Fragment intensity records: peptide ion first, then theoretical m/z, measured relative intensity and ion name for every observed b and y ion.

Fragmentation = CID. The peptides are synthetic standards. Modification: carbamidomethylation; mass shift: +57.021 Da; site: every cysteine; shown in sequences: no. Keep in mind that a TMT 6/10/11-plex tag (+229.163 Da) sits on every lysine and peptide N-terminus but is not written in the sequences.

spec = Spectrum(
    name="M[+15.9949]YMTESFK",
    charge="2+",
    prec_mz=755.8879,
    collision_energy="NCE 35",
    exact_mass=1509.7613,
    msms={376.276: (350, "y1"), 377.206: (290, "b1"), 523.344: (280, "y2"), 540.269: (170, "b2"), 610.376: (999, "y3"), 671.309: (270, "b3"), 739.419: (390, "y4"), 772.357: (50, "b4"), 840.466: (480, "y5"), 901.400: (519, "b5"), 971.507: (390, "y6"), 988.432: (130, "b6"), 1134.570: (629, "y7"), 1135.500: (440, "b7")}
)

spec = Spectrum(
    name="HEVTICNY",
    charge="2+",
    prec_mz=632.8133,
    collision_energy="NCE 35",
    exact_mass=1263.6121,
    msms={296.124: (80, "y2"), 348.698: (20, "b4++"), 367.229: (20, "b1"), 405.240: (40, "b5++"), 456.155: (310, "y3"), 485.255: (140, "b6++"), 496.272: (190, "b2"), 542.276: (999, "b7++"), 569.239: (50, "y4"), 595.340: (200, "b3"), 670.286: (70, "y5"), 696.388: (140, "b4"), 769.355: (20, "y6"), 809.472: (470, "b5"), 969.503: (240, "b6")}
)

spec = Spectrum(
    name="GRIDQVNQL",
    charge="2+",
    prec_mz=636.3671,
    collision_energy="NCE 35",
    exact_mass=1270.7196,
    msms={287.192: (20, "b1"), 336.206: (230, "b4++"), 374.203: (40, "y3"), 400.235: (80, "b5++"), 443.293: (30, "b2"), 449.769: (40, "b6++"), 493.275: (30, "y8++"), 506.790: (310, "b7++"), 556.377: (260, "b3"), 570.820: (999, "b8++"), 601.330: (120, "y5"), 671.404: (719, "b4"), 799.462: (70, "b5"), 898.531: (90, "b6"), 985.543: (10, "y8"), 1012.574: (140, "b7")}
)

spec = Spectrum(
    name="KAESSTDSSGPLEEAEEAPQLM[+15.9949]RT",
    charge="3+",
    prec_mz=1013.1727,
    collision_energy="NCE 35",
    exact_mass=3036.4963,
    msms={394.258: (49, "b3++"), 423.202: (12, "y3"), 437.774: (24, "b4++"), 481.290: (24, "b5++"), 531.813: (24, "b6++"), 536.286: (37, "y4"), 545.763: (12, "y9++"), 587.428: (49, "b1"), 589.327: (560, "b7++"), 632.843: (97, "b8++"), 645.803: (24, "y11++"), 658.465: (49, "b2"), 664.345: (24, "y5"), 676.359: (85, "b9++"), 704.870: (134, "b10++"), 710.325: (12, "y12++"), 753.396: (134, "b11++"), 761.397: (524, "y6"), 787.508: (73, "b3"), 809.938: (305, "b12++"), 815.393: (37, "y14++"), 832.435: (280, "y7"), 843.904: (49, "y15++"), 874.540: (621, "b4"), 887.420: (73, "y16++"), 930.936: (85, "y17++"), 938.981: (463, "b14++"), 961.572: (219, "b5"), 974.499: (512, "b15++"), 1039.021: (280, "b16++"), 1062.620: (12, "b6"), 1082.489: (24, "y20++"), 1090.520: (207, "y9"), 1103.542: (743, "b17++"), 1126.005: (24, "y21++"), 1139.060: (999, "b18++"), 1161.557: (195, "y10"), 1177.646: (195, "b7"), 1187.587: (37, "b19++"), 1226.045: (12, "y23++"), 1251.616: (97, "b20++"), 1264.678: (85, "b8"), 1290.599: (146, "y11"), 1308.158: (85, "b21++"), 1351.711: (110, "b9"), 1381.676: (61, "b22++"), 1408.732: (146, "b10"), 1419.642: (61, "y12"), 1532.726: (24, "y13"), 1618.869: (24, "b12"), 1629.779: (24, "y14"), 1686.800: (24, "y15"), 1747.911: (12, "b13"), 1773.832: (24, "y16"), 1860.864: (61, "y17")}
)